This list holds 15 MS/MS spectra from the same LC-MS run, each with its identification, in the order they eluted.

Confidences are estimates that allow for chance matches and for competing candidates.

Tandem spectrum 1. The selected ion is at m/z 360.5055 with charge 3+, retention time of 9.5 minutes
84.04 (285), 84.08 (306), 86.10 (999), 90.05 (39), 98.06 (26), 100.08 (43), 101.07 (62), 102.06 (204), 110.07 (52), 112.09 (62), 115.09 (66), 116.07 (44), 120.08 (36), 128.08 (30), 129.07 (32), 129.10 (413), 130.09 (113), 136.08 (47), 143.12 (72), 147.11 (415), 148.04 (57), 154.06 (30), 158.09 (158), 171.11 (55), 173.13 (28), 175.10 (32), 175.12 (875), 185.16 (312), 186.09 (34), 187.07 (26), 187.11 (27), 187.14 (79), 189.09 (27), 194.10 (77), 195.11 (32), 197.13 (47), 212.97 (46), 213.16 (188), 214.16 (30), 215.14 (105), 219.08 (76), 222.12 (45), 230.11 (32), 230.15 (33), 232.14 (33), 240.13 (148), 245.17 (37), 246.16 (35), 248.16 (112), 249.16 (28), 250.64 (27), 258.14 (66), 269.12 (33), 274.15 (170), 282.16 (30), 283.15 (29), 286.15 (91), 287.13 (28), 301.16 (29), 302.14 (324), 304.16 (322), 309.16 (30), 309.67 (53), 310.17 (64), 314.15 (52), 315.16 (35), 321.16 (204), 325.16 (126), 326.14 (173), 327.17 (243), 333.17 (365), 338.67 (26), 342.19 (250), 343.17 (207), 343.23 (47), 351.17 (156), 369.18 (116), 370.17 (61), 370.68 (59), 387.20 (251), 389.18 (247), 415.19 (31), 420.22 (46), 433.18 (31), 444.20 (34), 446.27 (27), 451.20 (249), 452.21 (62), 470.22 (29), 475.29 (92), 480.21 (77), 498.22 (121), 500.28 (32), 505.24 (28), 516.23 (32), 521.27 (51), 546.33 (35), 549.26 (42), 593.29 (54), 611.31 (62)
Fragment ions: y(1) +R at 175.12, y(2) +E at 304.16, y(3) +M[+15.9949] at 451.20, b(2) +EK at 258.14, b(4) +EE at 516.23, b(5)++ +L at 315.16, y(1)-NH3 at 158.09, y(2)-H2O at 286.15, y(2)-NH3 at 287.13, y(3)-CH4SO at 387.20, y(3)-H2O at 433.18, y(4)-CH4SO at 500.28, b(2)-H2O at 240.13, b(3)-H2O at 369.18, b(4)-H2O at 498.22, a(1) at 102.06, a(2) at 230.15, E-H2O immonium at 84.04, K-NH3 immonium at 84.08, L/I immonium at 86.10, R-NH3 immonium at 112.09
Suggested sequence: EKEELM[+15.9949]ER
Chance of being right: 99%
Alternative assignments: none
Modifications: oxidation on M6

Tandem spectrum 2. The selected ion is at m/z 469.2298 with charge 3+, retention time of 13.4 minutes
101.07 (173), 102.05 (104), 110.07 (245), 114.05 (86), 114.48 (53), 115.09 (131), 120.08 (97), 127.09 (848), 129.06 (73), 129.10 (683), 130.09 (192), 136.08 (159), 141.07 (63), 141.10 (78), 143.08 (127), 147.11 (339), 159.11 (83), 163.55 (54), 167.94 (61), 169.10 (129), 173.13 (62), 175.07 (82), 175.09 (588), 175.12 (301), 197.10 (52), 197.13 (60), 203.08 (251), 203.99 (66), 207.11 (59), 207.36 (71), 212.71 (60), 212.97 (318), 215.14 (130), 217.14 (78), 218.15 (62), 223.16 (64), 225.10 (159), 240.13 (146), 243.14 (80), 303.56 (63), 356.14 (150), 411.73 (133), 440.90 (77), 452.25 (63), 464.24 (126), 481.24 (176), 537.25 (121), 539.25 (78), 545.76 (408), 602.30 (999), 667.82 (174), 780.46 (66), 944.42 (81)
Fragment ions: y(1) +K at 147.11, y(2) +A at 218.15, y(8)++ at 481.24, y(9)++ +E at 545.76, y(10)++ +L at 602.30, y(11)++ +M at 667.82, b(2) +AM at 203.08, y(1)-H2O at 129.10, y(1)-NH3 at 130.09, a(2) at 175.09, Q immonium at 101.07, E immonium at 102.05
Suggested sequence: AMLESEREQNAK
Chance of being right: 99%
Alternative assignments: none
Modifications: none

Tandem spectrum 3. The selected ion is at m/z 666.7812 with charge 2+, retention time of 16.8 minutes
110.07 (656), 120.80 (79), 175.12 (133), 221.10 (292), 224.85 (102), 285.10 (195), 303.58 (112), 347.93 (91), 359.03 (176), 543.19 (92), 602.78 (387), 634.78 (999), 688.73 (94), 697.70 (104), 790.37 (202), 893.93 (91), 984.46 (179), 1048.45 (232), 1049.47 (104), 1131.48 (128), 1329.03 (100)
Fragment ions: y(1) +R at 175.12, y(6) at 790.37, y(8) +EE at 1048.45, b(2) +HM[+15.9949] at 285.10, b(4) +EE at 543.19, y(8)-CH4SO at 984.46, y(9)-CH4SO at 1131.48, b(2)-CH4SO at 221.10, precursor-CH4SO++ at 634.78, H immonium at 110.07
Suggested sequence: HM[+15.9949]EEPLEM[+15.9949]ER
Chance of being right: 90%
Alternative assignments: none
Modifications: oxidation on M2 and oxidation on M8

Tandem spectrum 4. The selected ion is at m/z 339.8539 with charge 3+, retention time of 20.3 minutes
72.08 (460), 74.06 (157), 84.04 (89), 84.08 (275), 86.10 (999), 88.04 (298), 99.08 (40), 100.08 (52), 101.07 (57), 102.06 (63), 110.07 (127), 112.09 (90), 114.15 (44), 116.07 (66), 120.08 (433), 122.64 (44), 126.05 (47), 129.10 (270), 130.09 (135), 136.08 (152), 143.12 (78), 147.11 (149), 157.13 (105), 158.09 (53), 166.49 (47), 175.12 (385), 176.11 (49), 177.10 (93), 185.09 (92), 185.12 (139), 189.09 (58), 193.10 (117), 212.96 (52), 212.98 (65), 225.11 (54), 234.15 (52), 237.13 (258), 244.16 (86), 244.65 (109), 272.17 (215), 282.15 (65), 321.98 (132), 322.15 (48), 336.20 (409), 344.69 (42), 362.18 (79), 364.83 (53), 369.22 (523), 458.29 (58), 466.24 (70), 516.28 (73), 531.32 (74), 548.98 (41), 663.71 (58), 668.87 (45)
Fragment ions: y(1) +R at 175.12, y(2) +P at 272.17, y(3) +P at 369.22, y(3)++ at 185.12, b(2) +VH at 237.13, b(3) +V at 336.20, y(1)-NH3 at 158.09, y(4)-H2O at 466.24, b(5)-H2O at 516.28, V immonium at 72.08, T immonium at 74.06, D immonium at 88.04, H immonium at 110.07, R-NH3 immonium at 112.09
Suggested sequence: VHVPTDPPR
Chance of being right: 95%
Alternative assignments: none
Modifications: none

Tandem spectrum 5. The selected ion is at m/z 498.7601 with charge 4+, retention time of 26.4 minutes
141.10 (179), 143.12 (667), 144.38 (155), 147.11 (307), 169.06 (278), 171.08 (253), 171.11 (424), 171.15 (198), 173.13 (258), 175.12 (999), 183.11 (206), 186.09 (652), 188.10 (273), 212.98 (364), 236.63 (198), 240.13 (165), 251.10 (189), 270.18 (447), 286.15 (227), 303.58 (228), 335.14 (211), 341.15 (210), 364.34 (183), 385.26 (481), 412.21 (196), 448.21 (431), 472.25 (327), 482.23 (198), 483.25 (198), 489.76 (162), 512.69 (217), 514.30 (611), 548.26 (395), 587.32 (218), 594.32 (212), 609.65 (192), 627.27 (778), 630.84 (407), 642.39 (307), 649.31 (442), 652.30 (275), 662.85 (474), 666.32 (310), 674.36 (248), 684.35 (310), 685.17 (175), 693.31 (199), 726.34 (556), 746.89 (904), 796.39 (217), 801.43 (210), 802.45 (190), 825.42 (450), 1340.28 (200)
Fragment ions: y(1) +R at 175.12, y(3) +PI at 385.26, y(4) +E at 514.30, y(5) +K at 642.39, y(10)++ at 594.32, y(11)++ +H at 662.85, y(13)++ +PA at 746.89, b(5)-H2O at 482.23, a(2) at 188.10
Suggested sequence: NTGQVPAHDDTTIKEPIR
Chance of being right: 90%
Alternative assignments: none
Modifications: none

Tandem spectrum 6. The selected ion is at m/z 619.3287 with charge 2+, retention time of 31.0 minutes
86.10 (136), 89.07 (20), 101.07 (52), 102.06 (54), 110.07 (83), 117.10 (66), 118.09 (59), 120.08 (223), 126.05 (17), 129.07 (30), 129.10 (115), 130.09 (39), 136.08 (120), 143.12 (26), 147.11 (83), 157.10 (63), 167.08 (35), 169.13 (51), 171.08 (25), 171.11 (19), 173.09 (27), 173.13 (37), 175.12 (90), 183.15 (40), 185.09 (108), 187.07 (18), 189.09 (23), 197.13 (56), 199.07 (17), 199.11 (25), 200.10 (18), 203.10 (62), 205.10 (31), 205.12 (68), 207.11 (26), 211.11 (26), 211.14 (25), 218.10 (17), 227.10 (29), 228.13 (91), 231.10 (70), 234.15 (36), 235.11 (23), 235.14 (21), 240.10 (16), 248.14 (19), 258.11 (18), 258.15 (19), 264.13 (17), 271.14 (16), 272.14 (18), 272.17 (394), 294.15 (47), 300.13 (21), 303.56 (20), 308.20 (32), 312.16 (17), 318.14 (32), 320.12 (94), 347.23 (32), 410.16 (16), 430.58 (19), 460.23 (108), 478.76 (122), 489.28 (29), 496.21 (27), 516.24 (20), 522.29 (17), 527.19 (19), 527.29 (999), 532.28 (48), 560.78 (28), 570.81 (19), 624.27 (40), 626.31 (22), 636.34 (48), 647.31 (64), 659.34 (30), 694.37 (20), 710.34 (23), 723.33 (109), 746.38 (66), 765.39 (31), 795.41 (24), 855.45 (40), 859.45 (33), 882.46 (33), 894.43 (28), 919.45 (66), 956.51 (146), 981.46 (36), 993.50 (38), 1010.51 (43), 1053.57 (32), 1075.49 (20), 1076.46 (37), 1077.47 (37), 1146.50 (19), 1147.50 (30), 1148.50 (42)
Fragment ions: y(1) +K at 147.11, y(2) +S at 234.15, y(3) +I at 347.23, y(6) +EFA at 694.37, y(7) +T at 795.41, y(8) +S at 882.46, y(9) +Q at 1010.51, b(2) +VQ at 228.13, y(1)-H2O at 129.10, y(1)-NH3 at 130.09, y(9)-NH3 at 993.50, y(10)-H2O++ at 560.78, b(2)-NH3 at 211.11, L/I immonium at 86.10, Q immonium at 101.07, E immonium at 102.06, F immonium at 120.08
Suggested sequence: VQQSTEFAISK
Chance of being right: 90%
Alternative assignments: none
Modifications: none
Another precursor seems to contribute: AGESEEFSNIR, charge 2, m/z 619.79; its peaks: b(2) at 129.07, y(1) at 175.12, y(4) at 489.28, y(5) at 636.34, y(6) at 765.39, y(7) at 894.43, y(8) at 981.46

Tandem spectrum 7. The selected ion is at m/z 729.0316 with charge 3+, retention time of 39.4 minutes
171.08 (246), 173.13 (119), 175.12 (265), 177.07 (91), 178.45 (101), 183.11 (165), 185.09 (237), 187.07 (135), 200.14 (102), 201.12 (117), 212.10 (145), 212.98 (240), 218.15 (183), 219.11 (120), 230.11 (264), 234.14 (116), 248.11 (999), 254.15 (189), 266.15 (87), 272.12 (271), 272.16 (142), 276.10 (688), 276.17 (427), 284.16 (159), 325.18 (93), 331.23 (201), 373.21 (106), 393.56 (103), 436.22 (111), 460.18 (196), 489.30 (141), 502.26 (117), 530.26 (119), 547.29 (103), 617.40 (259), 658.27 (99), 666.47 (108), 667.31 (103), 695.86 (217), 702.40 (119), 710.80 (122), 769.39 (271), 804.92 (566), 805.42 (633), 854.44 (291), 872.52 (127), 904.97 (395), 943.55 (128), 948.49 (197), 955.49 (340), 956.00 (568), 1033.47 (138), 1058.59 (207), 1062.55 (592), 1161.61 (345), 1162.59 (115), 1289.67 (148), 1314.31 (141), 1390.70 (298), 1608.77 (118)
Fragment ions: y(2) +AK at 218.15, y(3) +L at 331.23, y(5) +SA at 489.30, y(6) +K at 617.40, y(9) +SED at 948.49, y(10) +N at 1062.55, y(11) +V at 1161.61, y(12) +Q at 1289.67, y(13) +T at 1390.70, y(13)++ at 695.86, y(14)++ +F at 769.39, y(15)++ +A at 804.92, y(16)++ +V at 854.44, y(17)++ +T at 904.97, y(18)++ +T at 955.49, b(2) +TC[+71.0371] at 276.10, y(2)-H2O at 200.14, y(2)-NH3 at 201.12, b(4)-H2O at 460.18, a(2) at 248.11, internal TQ-H2O at 212.10, internal AF at 219.11, internal TQ at 230.11, internal TTVA at 373.21, y(15)++ isotope at 805.42, y(18)++ isotope at 956.00
Suggested sequence: TC[+71.0371]TTVAFTQVNSEDKSALAK
Chance of being right: 99%
Alternative assignments: none
Modifications: propionamide on C2

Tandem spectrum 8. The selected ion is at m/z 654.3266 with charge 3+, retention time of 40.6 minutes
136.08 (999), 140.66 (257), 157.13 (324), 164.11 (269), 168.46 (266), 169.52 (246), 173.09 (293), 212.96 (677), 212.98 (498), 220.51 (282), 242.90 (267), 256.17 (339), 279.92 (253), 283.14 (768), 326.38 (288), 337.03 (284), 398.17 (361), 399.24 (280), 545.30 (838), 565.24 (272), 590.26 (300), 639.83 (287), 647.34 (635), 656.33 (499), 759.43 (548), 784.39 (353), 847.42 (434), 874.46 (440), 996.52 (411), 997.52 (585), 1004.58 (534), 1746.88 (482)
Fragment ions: y(4) at 545.30, y(6) +TL at 759.43, y(7) +D at 874.46, b(3) +RLE at 399.24, b(6) +EGA at 656.33, b(7) +Q at 784.39
Suggested sequence: RLEEGAQDTSDTLEQLR
Chance of being right: 90%
Alternative assignments: none
Modifications: none

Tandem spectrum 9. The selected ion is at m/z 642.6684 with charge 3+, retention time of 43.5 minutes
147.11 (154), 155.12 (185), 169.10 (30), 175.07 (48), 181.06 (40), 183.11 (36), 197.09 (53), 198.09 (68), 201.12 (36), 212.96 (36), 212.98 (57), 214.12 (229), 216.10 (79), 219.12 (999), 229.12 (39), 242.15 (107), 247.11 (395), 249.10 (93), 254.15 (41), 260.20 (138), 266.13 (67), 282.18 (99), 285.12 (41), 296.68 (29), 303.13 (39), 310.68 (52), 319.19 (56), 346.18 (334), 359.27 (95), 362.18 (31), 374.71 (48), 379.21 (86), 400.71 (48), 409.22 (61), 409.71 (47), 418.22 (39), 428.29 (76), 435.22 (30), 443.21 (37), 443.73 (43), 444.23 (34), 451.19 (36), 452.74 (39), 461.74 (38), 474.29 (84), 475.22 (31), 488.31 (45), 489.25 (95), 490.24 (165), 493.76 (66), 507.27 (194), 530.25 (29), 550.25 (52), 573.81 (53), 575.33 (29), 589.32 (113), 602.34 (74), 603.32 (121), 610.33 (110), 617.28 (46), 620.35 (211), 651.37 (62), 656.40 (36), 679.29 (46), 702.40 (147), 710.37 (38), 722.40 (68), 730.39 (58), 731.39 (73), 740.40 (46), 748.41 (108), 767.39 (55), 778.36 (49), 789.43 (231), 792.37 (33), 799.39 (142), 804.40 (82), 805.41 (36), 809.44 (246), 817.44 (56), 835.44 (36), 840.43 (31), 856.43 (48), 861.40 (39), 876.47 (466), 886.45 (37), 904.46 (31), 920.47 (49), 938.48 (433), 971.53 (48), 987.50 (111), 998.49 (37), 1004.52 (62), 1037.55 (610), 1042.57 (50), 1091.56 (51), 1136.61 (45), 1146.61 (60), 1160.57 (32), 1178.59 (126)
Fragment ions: y(1) +K at 147.11, y(2) +I at 260.20, y(3) +V at 359.27, y(4) +D at 474.29, y(5) +D at 589.32, y(6) +L at 702.40, y(7) +S at 789.43, y(8) +S at 876.47, y(9) +Q at 1004.52, y(10) +S at 1091.56, y(11) +S at 1178.59, y(13)++ +IQ at 710.37, b(2) +QH at 266.13, b(3) +L at 379.21, b(4) +Q at 507.27, b(5) +I at 620.35, b(5)++ at 310.68, b(6) +Q at 748.41, b(6)++ at 374.71, b(7) +S at 835.44, b(7)++ at 418.22, b(8)++ +S at 461.74, y(9)-NH3 at 987.50, y(9)-H2O++ at 493.76, y(11)-H2O at 1160.57, b(2)-NH3 at 249.10, b(3)-NH3 at 362.18, b(4)-H2O at 489.25, b(4)-NH3 at 490.24, b(5)-H2O at 602.34, b(5)-NH3 at 603.32, b(6)-H2O at 730.39, b(6)-NH3 at 731.39, b(7)-H2O at 817.44, b(7)-H2O++ at 409.22, b(7)-NH3++ at 409.71, b(8)-H2O at 904.46, b(8)-H2O++ at 452.74, internal QSS-H2O at 285.12, internal QSS at 303.13, internal LDDV at 443.21
Suggested sequence: QHLQIQSSQSSLDDVIK
Chance of being right: 99%
Alternative assignments: none
Modifications: none
Another precursor seems to contribute: M[+15.9949]VVESAYEVIK, charge 2, m/z 642.33; its peaks: b(2) at 247.11, b(3) at 346.18, b(4) at 475.22, y(4) at 488.31, y(5) at 651.37, y(6) at 722.40, y(7) at 809.44, y(8) at 938.48, y(9) at 1037.55, y(10) at 1136.61

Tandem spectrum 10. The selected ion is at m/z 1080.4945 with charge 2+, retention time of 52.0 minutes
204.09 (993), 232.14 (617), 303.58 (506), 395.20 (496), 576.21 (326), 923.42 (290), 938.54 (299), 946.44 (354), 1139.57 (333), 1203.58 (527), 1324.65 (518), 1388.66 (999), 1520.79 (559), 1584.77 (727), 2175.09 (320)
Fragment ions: y(2) +GR at 232.14, y(3) +Y at 395.20, y(8) at 946.44, y(11) +SGL at 1203.58, y(13) +GQ at 1388.66, y(15) +PV at 1584.77, b(6) at 576.21, y(11)-CH4SO at 1139.57, y(15)-CH4SO at 1520.79
Suggested sequence: AADM[+15.9949]GNPVGQSGLGM[+15.9949]AYLYGR
Chance of being right: 90%
Alternative assignments: none
Modifications: oxidation on M4 and oxidation on M15

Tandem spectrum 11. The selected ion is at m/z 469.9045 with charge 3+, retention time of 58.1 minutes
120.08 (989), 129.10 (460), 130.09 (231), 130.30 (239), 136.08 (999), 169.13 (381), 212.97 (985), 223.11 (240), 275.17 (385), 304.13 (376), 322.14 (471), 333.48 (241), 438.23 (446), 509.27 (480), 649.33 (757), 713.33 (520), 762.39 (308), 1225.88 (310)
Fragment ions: y(3) +GAK at 275.17, y(4) +Y at 438.23, y(5) +A at 509.27, y(7) +GM[+15.9949] at 713.33, b(3) +YSA at 322.14, y(1)-H2O at 129.10, y(1)-NH3 at 130.09, y(7)-CH4SO at 649.33, b(3)-H2O at 304.13, a(2) at 223.11, F immonium at 120.08, Y immonium at 136.08
Suggested sequence: YSALFLGM[+15.9949]AYGAK
Chance of being right: 90%
Alternative assignments: none
Modifications: oxidation on M8

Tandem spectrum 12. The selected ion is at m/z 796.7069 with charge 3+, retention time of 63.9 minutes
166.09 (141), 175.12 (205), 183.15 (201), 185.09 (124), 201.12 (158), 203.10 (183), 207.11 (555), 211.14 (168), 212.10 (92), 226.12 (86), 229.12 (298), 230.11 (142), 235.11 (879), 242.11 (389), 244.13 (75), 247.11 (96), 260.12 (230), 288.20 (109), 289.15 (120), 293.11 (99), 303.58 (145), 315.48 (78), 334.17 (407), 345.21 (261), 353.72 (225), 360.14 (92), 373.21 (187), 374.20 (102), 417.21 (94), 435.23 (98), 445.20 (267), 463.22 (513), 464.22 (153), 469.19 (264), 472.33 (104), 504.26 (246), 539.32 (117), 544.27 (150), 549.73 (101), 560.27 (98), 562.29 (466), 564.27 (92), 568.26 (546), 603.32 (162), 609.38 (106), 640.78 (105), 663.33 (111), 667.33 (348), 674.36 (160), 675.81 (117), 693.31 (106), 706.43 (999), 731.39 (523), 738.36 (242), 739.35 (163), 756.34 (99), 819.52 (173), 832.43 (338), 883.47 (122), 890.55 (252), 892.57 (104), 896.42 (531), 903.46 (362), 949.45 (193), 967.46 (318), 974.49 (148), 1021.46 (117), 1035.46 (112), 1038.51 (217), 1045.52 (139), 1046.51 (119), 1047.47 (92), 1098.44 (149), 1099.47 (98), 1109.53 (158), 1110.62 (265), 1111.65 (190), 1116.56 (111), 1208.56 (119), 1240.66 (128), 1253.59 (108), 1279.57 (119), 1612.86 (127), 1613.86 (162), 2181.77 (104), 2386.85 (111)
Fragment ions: y(1) +R at 175.12, y(3) +M[+15.9949]M[+15.9949] at 469.19, y(4) +V at 568.26, y(5) +V at 667.33, y(6) +A at 738.36, y(8) +TG at 896.42, y(9) +A at 967.46, y(10) +A at 1038.51, y(11) +A at 1109.53, b(2) +SF at 235.11, b(3) +V at 334.17, b(4) +E at 463.22, b(5) +V at 562.29, b(6) +T at 663.33, b(12) at 1279.57, y(4)-CH4SO at 504.26, y(5)-CH4SO at 603.32, y(6)-CH4SO at 674.36, y(7)-CH4SO at 731.39, y(8)-CH4SO at 832.43, y(9)-H2O at 949.45, y(10)-NH3 at 1021.46, b(4)-H2O at 445.20, b(5)-H2O at 544.27, a(2) at 207.11, a(4) at 435.23, internal ATG-H2O at 212.10, internal AAT-H2O at 226.12, internal ATG at 230.11, internal AAT at 244.13, internal TEE at 360.14, internal AVVM[+15.9949] at 417.21
Suggested sequence: SFVEVTEEGTEAAAATGAVVM[+15.9949]M[+15.9949]R
Chance of being right: 99%
Alternative assignments: none
Modifications: oxidation on M21 and oxidation on M22
Another precursor seems to contribute: TTGIVMDSGDGVTHTVPIYEGYALPHAILR, charge 4, m/z 796.66; its peaks: b(2) at 203.10, b(3) at 260.12, y(2) at 288.20, b(4) at 373.21, y(5) at 609.38, y(6) at 706.43, y(7) at 819.52, y(8) at 890.55

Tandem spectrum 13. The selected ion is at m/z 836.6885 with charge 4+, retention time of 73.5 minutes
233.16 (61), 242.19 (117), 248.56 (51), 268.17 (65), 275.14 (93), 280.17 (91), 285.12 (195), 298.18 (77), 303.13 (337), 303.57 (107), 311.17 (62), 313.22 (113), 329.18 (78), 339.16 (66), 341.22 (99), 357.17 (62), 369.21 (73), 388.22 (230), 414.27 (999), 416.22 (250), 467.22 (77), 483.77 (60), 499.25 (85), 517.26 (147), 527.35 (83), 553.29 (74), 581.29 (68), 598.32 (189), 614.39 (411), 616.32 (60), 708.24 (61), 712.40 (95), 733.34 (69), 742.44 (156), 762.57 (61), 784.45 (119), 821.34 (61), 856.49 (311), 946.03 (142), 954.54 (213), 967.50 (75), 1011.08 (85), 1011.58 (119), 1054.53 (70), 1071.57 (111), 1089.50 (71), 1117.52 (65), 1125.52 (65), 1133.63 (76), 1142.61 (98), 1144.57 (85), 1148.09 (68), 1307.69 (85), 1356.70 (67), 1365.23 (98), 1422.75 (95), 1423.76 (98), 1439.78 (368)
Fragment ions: y(4) at 414.27, y(5) +L at 527.35, y(6) +S at 614.39, y(7) +Q at 742.44, y(8) +N at 856.49, y(10) +SQ at 1071.57, y(11) +A at 1142.61, y(14) +PTV at 1439.78, y(15)++ +K at 784.45, y(19)++ at 954.54, y(20)++ +L at 1011.08, b(3) +STN at 303.13, b(4) +I at 416.22, b(5) +T at 517.26, b(6) +V at 616.32, y(9)-H2O++ at 483.77, y(10)-NH3 at 1054.53, y(14)-NH3 at 1422.75, y(19)-NH3++ at 946.03, b(3)-H2O at 285.12, b(5)-H2O at 499.25, b(6)-H2O at 598.32, b(27)-H2O++ at 1356.70, a(3) at 275.14, a(4) at 388.22, internal LK at 242.19, internal PVA at 268.17, internal PTV-H2O at 280.17, internal PTV at 298.18, internal LGGL at 341.22, internal ELGG at 357.17, internal PTVA at 369.21, y(20)++ isotope at 1011.58, y(14)-NH3 isotope at 1423.76
Suggested sequence: STNITVDSGGFDELGGLLKPTVASQNQSLPVAK
Chance of being right: 90%
Alternative assignments: none
Modifications: none

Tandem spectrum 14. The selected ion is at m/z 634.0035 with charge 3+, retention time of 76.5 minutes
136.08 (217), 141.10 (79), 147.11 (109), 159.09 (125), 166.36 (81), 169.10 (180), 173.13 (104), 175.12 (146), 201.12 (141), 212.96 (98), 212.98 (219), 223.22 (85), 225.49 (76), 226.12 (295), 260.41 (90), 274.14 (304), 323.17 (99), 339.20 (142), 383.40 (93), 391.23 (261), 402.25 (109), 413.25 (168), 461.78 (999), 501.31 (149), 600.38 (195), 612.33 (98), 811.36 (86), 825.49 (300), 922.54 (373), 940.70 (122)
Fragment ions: y(1) +R at 175.12, y(3) +QV at 402.25, y(4) +V at 501.31, y(5) +V at 600.38, y(7) +PQ at 825.49, y(7)++ at 413.25, y(8) +P at 922.54, y(8)++ at 461.78, internal SL-CO at 173.13, internal SL at 201.12, internal PQ at 226.12, internal PPQ at 323.17, W immonium at 159.09
Suggested sequence: WSFVESLEPPQVVQVR
Chance of being right: 90%
Alternative assignments: none
Modifications: none

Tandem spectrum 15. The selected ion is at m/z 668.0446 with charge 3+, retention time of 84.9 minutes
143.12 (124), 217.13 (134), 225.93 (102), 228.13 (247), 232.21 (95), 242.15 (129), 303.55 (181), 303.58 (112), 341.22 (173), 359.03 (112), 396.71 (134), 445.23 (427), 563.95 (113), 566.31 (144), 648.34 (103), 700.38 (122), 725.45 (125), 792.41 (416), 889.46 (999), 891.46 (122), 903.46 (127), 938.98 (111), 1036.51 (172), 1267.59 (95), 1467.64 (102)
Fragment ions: y(4) at 566.31, y(6) +PE at 792.41, y(6)++ at 396.71, y(7) +P at 889.46, y(7)++ at 445.23, y(8) +F at 1036.51, b(2) +LN at 228.13, b(3) +L at 341.22, b(7) at 725.45, internal LQ at 242.15
Suggested sequence: LNLLTGLLQFPPELMFR
Chance of being right: 90%
Alternative assignments: none
Modifications: none

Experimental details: The material is from Bos taurus. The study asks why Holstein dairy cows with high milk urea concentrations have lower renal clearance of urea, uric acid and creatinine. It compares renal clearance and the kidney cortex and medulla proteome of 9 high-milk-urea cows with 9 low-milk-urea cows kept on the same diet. Sample details: strain: German Holstein; material: kidney cortex and medulla; medium: total mixed ration, 15% crude protein. Enzymatic digestion was performed using trypsin. Instrument used: Q Exactive HF.